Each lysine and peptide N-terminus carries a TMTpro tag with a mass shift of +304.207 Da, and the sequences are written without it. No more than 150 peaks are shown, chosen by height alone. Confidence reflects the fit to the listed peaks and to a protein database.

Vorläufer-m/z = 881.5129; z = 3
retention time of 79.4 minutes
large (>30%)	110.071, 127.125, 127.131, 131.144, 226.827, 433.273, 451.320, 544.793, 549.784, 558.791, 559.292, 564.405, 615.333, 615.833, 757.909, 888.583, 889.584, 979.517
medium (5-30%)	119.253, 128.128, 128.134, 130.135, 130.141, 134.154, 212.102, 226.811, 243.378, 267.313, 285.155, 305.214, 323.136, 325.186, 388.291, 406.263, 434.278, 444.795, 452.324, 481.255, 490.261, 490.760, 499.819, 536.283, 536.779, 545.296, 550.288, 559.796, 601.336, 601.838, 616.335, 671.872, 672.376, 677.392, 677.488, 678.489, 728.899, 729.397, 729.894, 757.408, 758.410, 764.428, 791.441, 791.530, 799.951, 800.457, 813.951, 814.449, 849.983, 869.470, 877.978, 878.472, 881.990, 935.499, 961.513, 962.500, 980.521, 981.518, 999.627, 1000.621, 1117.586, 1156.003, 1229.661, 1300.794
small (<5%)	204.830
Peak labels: H immonium at 110.071, reporter at 127.125, reporter at 127.131, reporter at 128.128, reporter at 128.134, reporter at 130.135, reporter at 130.141, reporter at 131.144, reporter at 134.154, int. PN at 212.102, int. ING at 285.155, cleaved tag at 305.214, int. PNL at 325.186, b1+ at 433.273, b1+ isotope at 434.278, y5++ at 444.795, y1+ at 451.320, y1+ isotope at 452.324, b7-H2O++ at 549.784, b7-H2O++ isotope at 550.288, b7++ at 558.791, b7++ isotope at 559.292, b7++ 2nd isotope at 559.796, y2+ at 564.405, b8++ at 615.333, b8++ isotope at 615.833, b8++ 2nd isotope at 616.335, b9++ at 671.872, b9++ isotope at 672.376, b3+ at 677.392, y3+ at 677.488, y3+ isotope at 678.489, b10++ at 728.899, b10++ isotope at 729.397, b10++ 2nd isotope at 729.894, b11++ at 757.408, b11++ isotope at 757.909, b11++ 2nd isotope at 758.410, b4+ at 764.428, y4+ at 791.530, b12++ at 813.951, b12++ isotope at 814.449, b13-NH3++ at 869.470, b13++ at 877.978, b5+ at 878.472, y5+ at 888.583, y5+ isotope at 889.584, b6-H2O+ at 961.513, b6+ at 979.517, b6+ isotope at 980.521, b6+ 2nd isotope at 981.518, b8+ at 1229.661, y9+ at 1300.794
Proposed peptide: QPFSNTHLINGIQPNLLK
How sure: secure
PTMs: only the fixed ones
Molecular formula: C108[13C]14H198N28[15N]4O32
Calculated monoisotopic mass: 2641.5201 Da
Intensity explained: 75%

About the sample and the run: The digesting enzyme was trypsin. These spectra were measured on Orbitrap Fusion Lumos.